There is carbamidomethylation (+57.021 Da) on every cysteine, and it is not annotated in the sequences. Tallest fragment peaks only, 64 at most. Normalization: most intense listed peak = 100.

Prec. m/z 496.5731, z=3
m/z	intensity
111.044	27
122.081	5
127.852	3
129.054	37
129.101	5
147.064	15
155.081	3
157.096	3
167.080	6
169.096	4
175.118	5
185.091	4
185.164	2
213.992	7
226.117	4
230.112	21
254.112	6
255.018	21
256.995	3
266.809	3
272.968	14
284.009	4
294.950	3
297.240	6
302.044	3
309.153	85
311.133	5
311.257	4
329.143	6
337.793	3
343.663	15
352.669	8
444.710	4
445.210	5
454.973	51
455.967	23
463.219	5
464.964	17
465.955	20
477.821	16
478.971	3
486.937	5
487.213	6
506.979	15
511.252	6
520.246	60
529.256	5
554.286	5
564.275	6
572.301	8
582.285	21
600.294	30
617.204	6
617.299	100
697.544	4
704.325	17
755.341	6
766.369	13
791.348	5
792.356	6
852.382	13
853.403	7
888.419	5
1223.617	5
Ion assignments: 175.118 -> y1; 463.219 -> y4; 520.246 -> y5; 617.299 -> y6; 309.153 -> y6 2+; 704.325 -> y7; 352.669 -> y7 2+; 888.419 -> y9; 444.710 -> y9 2+; 169.096 -> b2; 487.213 -> b6; 600.294 -> b7; 445.210 -> y4-H2O; 343.663 -> y7-H2O 2+; 582.285 -> b7-H2O; 766.369 -> b9-H2O; 853.403 -> b10-H2O; 572.301 -> a7; 155.081 -> internal PG; 157.096 -> internal PS-CO; 167.080 -> internal PS-H2O; 185.091 -> internal PS; 329.143 -> internal PSGS; 529.256 -> internal PSGSSL
Interpretation: APSGSSLPSSPGSNSR
Chance of being right: 99%
Modified residues: none
Theoretical neutral mass: 1486.7012 Da
Bond coverage: 8 of 15
From protein: BTB/POZ domain-containing protein 9 (BTBD9, Q96Q07)
Position in protein: 590-605
Precursor neutral mass: 1486.697 Da
Order taken from the database: A1-P2, S3-S6, P8-S9, S13-S15

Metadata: Sample organism: Homo sapiens. Protease for the digest: trypsin. The data were collected using HCD fragmentation.